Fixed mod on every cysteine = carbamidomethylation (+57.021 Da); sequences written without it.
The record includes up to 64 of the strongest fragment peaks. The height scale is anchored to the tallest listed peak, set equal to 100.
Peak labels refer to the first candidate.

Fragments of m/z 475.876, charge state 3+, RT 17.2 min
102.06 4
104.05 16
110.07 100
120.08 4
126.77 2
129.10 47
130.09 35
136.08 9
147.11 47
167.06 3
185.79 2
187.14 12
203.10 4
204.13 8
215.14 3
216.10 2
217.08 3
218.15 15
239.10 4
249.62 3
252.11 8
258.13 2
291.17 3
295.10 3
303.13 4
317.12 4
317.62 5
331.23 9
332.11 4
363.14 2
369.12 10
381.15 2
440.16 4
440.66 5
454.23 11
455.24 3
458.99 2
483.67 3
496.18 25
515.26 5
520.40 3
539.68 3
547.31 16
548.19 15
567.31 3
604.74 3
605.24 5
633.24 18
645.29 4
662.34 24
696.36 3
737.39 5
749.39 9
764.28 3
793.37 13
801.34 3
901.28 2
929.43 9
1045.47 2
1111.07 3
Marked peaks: 147.11 (y1 +K), 218.15 (y2 +A), 331.23 (y3 +L), 547.31 (y5 +SE), 662.34 (y6 +N(deam)), 793.37 (y7 +M), 1045.47 (y9 +DH), 252.11 (b2 +HN), 381.15 (b3 +E), 496.18 (b4 +D), 633.24 (b5 +H), 317.12 (b5++), 764.28 (b6 +M), 440.16 (b7++ +N(deam)), 483.67 (b8++ +S), 548.19 (b9++ +E), 604.74 (b10++ +L), 129.10 (y1-H2O), 130.09 (y1-NH3), 363.14 (b3-H2O), 539.68 (b9-NH3++), 605.24 (a5), 217.08 (int. SE), 332.11 (int. N(deam)SE), 102.06 (immonium E), 104.05 (immonium M), 110.07 (immonium H)
Likeliest peptide: HNEDHMN(deam)SELAK (confidence 99%)
Formula: C57H88N18O23S; Explained intensity: 74%; Protein: Activating signal cointegrator 1 complex subunit 3 (ASCC3, Q8N3C0); Position in protein: 1862-1873; Protein's organism: Homo sapiens; Neutral mass: 1424.606 Da; Order not shown by the fragments: H1-N2

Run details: The biological source of the sample is Homo sapiens. Recorded for this sample: strain: MCF7; material: cell line. Digestion: trypsin. These are HCD spectra.